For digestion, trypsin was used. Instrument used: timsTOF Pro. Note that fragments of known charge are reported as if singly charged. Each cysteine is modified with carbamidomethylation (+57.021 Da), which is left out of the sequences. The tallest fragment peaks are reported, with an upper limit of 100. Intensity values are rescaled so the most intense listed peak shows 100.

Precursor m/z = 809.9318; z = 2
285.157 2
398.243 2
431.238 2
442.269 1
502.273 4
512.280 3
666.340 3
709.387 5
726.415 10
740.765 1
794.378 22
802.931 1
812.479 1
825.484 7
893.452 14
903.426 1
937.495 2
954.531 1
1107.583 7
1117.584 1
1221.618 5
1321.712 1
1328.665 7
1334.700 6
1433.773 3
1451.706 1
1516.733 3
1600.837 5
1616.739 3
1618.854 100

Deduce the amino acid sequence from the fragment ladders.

In neutral form, the 2+ precursor at m/z 809.9318 has a mass of 1617.849 Da.

Series: y; read from: C-terminus; start: water plus a proton (19.018):
y ion 431.238: +412.220 = a gap of unknown composition
y ion 502.273: +71.035 = A
y ion 794.378: +292.105 = perhaps E + Y (order unknown)
y ion 893.452: +99.074 = V
y ion 1107.583: +214.131 = perhaps L/I + T (order unknown)
y ion 1221.618: +114.035 = N
y ion 1334.700: +113.082 = L/I
y ion 1433.773: +99.073 = V
Last y ion to whole peptide (MH+): 185.08 = perhaps A + N, or G + Q (order unknown)

With a proton (1.007) as the starting point, the b ladder from the N-terminus reads:
b ion 285.157: +284.150 = perhaps Q + R (order unknown)
b ion 398.243: +113.086 = L/I
b ion 512.280: +114.037 = N
b ion 726.415: +214.135 = perhaps L/I + T (order unknown)
b ion 825.484: +99.069 = V
b ion 954.531: +129.047 = E
b ion 1117.584: +163.053 = Y

From these steps alone: [185.08 Da]VLN[214.135 Da]VEYA[412.220 Da]. Each L may be isoleucine.

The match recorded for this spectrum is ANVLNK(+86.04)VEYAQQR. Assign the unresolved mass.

185.08 = AN (calculated 185.080)
214.135 = K(+86.04) (calculated 214.132)
412.220 = QQR (calculated 412.218)
The whole peptide comes to 1617.847 Da, against 1617.849 measured.

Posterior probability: 90%
Peaks accounted for: 431.238 (y3), 502.273 (y4), 794.378 (y6), 893.452 (y7), 1107.583 (y8), 1221.618 (y9), 1334.700 (y10), 1433.773 (y11), 285.157 (b3), 398.243 (b4), 512.280 (b5), 726.415 (b6), 825.484 (b7), 954.531 (b8), 1117.584 (b9), 709.387 (b6-NH3), 937.495 (b8-NH3), 1618.854 (precursor), 442.269 (internal-LNK(+86.04))